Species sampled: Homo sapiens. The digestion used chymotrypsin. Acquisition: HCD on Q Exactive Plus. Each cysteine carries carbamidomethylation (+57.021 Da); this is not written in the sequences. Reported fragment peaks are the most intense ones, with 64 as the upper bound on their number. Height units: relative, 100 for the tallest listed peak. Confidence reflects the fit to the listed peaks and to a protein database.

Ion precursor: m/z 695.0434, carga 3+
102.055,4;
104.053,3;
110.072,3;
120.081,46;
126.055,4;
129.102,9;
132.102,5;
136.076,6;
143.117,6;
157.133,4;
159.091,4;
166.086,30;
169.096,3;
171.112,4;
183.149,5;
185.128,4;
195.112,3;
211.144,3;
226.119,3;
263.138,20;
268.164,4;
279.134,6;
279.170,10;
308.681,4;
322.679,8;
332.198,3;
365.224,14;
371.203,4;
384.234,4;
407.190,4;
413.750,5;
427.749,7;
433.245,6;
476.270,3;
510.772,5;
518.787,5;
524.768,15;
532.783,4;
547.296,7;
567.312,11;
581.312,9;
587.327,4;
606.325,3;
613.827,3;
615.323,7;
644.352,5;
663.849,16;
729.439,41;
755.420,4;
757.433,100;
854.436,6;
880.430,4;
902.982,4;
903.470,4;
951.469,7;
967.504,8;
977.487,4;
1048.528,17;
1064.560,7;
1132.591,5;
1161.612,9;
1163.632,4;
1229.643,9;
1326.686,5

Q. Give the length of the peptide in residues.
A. The peptide is 19 residues long.

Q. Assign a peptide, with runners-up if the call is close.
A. AVGRYPIPPPDAKELEAIF
Confidence: confident, 99%

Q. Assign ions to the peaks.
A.
y1 +F	166.086
y2 +I	279.170
y10	1132.591
y11 +P	1229.643
y11^2+	615.323
y12 +P	1326.686
y12^2+	663.849
b2 +AV	171.112
b4 +GR	384.234
b5 +Y	547.296
b6 +P	644.352
b6^2+	322.679
b7 +I	757.433
b8^2+ +P	427.749
b9^2+ +P	476.270
b11 +PD	1163.632
b17^2+	902.982
y3-18	332.198
y8-17	903.470
y11-18^2+	606.325
a2	143.117
a7	729.439
int AI-28	157.133
int PI-28	183.149
int AI	185.128
int PP	195.112
int PI	211.144
int PPPD	407.190
Imm-E	102.055
Imm-F	120.081
Imm-Y	136.076